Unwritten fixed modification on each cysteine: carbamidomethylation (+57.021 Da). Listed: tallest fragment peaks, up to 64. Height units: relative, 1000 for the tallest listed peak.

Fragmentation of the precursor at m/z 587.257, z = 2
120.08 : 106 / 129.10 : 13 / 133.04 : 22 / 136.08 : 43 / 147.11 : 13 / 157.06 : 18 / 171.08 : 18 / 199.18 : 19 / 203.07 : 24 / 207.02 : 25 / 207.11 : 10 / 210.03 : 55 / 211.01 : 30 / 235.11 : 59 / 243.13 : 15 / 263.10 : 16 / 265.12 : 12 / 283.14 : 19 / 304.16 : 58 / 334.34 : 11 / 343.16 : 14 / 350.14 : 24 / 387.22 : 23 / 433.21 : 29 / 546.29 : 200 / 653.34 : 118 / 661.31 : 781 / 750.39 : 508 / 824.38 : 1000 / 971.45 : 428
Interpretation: SDFYDIEER (99%)
Mods: none | Explained intensity: 75% | Bonds covered: 6 of 8 | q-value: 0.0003 | Protein's organism: Homo sapiens | Neutral mass: 1172.499 Da
Marked peaks:
120.08 : 106 <immonium F> / 129.10 : 13 <unassigned> / 133.04 : 22 <unassigned> / 136.08 : 43 <immonium Y> / 147.11 : 13 <unassigned> / 157.06 : 18 <unassigned> / 171.08 : 18 <unassigned> / 199.18 : 19 <unassigned> / 203.07 : 24 <b2> / 207.02 : 25 <unassigned> / 207.11 : 10 <unassigned> / 210.03 : 55 <unassigned> / 211.01 : 30 <unassigned> / 235.11 : 59 <internal DF-CO> / 243.13 : 15 <internal IE> / 263.10 : 16 <internal DF> / 265.12 : 12 <unassigned> / 283.14 : 19 <unassigned> / 304.16 : 58 <y2> / 334.34 : 11 <unassigned> / 343.16 : 14 <unassigned> / 350.14 : 24 <b3> / 387.22 : 23 <unassigned> / 433.21 : 29 <y3> / 546.29 : 200 <y4> / 653.34 : 118 <unassigned> / 661.31 : 781 <y5> / 750.39 : 508 <unassigned> / 824.38 : 1000 <y6> / 971.45 : 428 <y7>

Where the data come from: Derived from Homo sapiens. Decellularized tissue sections; ECM enriched, solubilized in 8 M urea, reduced, alkylated, Lys-C and trypsin digested; label-free nanoUPLC-MS/MS (Orbitrap), Mascot search. Recorded for this sample: clinical group: ovarian cancer metastasis; extract: ECM enrichment, urea solubilization, trypsin digest. enzyme=trypsin. Instrument for these spectra: Q Exactive.